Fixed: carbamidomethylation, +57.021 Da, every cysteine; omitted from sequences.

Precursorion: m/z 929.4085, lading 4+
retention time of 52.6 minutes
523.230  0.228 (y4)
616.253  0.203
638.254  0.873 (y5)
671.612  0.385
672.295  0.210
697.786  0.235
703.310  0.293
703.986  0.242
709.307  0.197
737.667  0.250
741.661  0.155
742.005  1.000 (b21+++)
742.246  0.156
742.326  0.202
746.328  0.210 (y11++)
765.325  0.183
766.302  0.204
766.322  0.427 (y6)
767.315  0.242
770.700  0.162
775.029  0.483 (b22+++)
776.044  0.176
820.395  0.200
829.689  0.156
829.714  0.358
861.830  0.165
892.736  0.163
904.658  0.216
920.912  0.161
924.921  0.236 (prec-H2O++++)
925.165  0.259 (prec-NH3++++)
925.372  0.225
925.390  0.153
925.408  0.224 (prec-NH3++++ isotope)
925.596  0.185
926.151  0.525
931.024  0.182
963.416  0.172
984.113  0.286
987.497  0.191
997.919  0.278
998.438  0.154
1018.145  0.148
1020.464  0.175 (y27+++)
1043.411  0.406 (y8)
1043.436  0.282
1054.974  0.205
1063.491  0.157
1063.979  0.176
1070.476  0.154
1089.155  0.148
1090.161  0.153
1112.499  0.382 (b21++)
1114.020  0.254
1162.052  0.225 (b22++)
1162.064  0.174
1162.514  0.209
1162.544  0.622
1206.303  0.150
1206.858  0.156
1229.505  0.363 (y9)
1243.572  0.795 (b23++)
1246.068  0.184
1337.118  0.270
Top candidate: MYFLTAHHCGM[Oxidation]GTASTAASIVVYWNYQN[Deamidated]STCR 0.50; or M[Oxidation]YFLTAHHCGMGTASTAASIVVYWNYQN[Deamidated]STCR 0.25; or MYFLTAH[Oxidation]HCGMGTASTAASIVVYWNYQN[Deamidated]STCR 0.05; or MYFLTAHH[Oxidation]CGMGTASTAASIVVYWNYQN[Deamidated]STCR 0.05
The fragments leave the site open.
Protein's organism: Achromobacter lyticus
Precursor neutral mass: 3713.605 Da

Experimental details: The analysed material came from Candidatus Lokiarchaeum ossiferum. The sample: material: formaldehyde-crosslinked cell lysate; treatment: anti-Lokiactin antibody pull-down; extract: immunoprecipitation, on-bead digest. The enzyme used for digestion was trypsin. The mass spectrometer was timsTOF HT.